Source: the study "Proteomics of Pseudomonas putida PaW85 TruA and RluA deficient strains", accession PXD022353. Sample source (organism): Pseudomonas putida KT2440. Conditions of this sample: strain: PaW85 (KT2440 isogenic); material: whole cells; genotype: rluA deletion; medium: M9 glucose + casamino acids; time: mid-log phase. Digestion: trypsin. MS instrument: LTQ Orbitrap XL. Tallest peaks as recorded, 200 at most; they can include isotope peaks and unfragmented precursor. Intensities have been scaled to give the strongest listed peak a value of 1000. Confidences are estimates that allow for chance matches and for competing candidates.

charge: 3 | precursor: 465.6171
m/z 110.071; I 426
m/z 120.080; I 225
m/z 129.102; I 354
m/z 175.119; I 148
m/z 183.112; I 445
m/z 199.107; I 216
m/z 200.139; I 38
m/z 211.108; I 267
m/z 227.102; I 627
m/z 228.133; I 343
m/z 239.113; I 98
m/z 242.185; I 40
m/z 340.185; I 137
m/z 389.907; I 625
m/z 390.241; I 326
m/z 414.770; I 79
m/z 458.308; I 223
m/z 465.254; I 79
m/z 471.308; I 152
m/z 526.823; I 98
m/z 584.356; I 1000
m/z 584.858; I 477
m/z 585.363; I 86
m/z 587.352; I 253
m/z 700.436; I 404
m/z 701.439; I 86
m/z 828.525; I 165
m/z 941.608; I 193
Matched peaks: 175.119 [y1], 458.308 [y4], 587.352 [y5], 700.436 [y6], 828.525 [y7], 414.770 [y7++], 941.608 [y8], 471.308 [y8++], 584.356 [y10++], 389.907 [y10+++], 228.133 [b2], 526.823 [y9-H2O++], 211.108 [b2-NH3], 200.139 [a2], 199.107 [internal-PE-CO], 227.102 [internal-PE], 242.185 [internal-LK], 340.185 [internal-PEL], 390.241 [y10+++ iso1], 584.858 [y10++ iso1], 585.363 [y10++ iso2], 701.439 [y6 iso1]
Interpretation: LNPELKIEGLLR (0.99)
PTMs: none; Elemental formula: C63H111N17O18; Bond coverage: 7 of 11; Source protein: Uncharacterized protein PP_0002 (PP_0002, P0A149); Neutral mass: 1393.829 Da; Order not fixed by the main ion series: L1-N2, P3-E4, G9-L11